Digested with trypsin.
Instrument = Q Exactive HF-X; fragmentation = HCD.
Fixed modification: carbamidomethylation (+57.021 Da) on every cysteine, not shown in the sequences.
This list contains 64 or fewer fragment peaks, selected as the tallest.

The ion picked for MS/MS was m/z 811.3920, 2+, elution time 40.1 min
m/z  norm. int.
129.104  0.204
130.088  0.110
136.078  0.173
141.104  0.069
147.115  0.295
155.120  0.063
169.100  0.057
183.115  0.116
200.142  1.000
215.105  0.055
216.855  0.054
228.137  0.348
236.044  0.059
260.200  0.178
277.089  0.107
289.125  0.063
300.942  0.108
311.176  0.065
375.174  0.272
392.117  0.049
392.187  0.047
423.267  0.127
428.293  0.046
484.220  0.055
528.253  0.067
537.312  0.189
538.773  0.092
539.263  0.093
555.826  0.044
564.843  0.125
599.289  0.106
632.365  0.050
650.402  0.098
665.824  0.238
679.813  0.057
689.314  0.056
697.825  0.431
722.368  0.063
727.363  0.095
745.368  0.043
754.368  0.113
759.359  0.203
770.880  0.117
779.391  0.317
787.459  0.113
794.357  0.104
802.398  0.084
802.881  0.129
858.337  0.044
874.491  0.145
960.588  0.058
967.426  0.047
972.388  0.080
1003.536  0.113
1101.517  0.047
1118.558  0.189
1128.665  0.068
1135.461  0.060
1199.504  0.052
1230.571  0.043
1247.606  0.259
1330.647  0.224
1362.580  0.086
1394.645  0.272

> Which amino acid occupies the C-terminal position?
Lysine, K.

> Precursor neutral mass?
In daltons, 1620.769, from (m/z − 1.00728) × 2.

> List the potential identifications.
#1 NIM[+15.9949]EDESHLNYLK (confidence 99%)

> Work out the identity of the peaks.
129.104 (y1-H2O) | 130.088 (y1-NH3) | 136.078 (Imm-Y) | 147.115 (y1) | 200.142 (a2) | 228.137 (b2) | 260.200 (y2) | 277.089 (M[+15.9949]E internal) | 311.176 (b3-CH4SO) | 375.174 (b3) | 392.117 (M[+15.9949]ED internal) | 423.267 (y3) | 537.312 (y4) | 650.402 (y5) | 665.824 (y11-CH4SO^2+) | 689.314 (y11-NH3^2+) | 697.825 (y11^2+) | 722.368 (y12-CH4SO^2+) | 745.368 (y12-H2O^2+) | 754.368 (y12^2+) | 779.391 (precursor-CH4SO^2+) | 787.459 (y6) | 802.881 (precursor-NH3^2+) | 874.491 (y7) | 972.388 (b8) | 1003.536 (y8) | 1118.558 (y9) | 1199.504 (b10) | 1230.571 (y10-NH3) | 1247.606 (y10) | 1330.647 (y11-CH4SO) | 1362.580 (b11) | 1394.645 (y11)

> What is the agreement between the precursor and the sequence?
By calculation the m/z is 811.3800, which means an error of +14.8 ppm.

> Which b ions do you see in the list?
b2, b3, b8, b10 and b11.